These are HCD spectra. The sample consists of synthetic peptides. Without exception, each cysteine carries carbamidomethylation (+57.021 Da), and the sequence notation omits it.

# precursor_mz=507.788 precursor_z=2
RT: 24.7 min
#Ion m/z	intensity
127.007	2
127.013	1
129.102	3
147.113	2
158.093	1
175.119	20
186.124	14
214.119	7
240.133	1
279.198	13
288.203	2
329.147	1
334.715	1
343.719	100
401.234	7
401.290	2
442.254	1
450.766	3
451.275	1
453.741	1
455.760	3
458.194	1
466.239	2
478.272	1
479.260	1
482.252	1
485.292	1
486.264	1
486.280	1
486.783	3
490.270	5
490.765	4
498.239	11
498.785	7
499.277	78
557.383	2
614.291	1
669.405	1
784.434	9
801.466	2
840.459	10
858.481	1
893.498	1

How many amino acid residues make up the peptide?
It has 8 residues.

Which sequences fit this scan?
NVDERLLR
P(correct): 0.99

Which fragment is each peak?
175.119 [y1], 288.203 [y2], 401.290 [y3], 557.383 [y4], 279.198 [y4^2], 343.719 [y5^2], 801.466 [y6], 401.234 [y6^2], 450.766 [y7^2], 214.119 [b2], 329.147 [b3], 458.194 [b4], 614.291 [b5], 840.459 [b7], 158.093 [y1-17], 669.405 [y5-17], 334.715 [y5-18^2], 784.434 [y6-17], 442.254 [y7-17^2], 186.124 [a2], 498.785 [p-18^2], 499.277 [p-17^2]

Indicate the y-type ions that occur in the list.
y1, y2, y3, y4, y5, y6 and y7.

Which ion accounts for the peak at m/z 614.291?
The signal at m/z 614.291 corresponds to b5, namely the first 5 residues (NVDER), charge 1+.

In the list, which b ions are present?
b2, b3, b4, b5 and b7.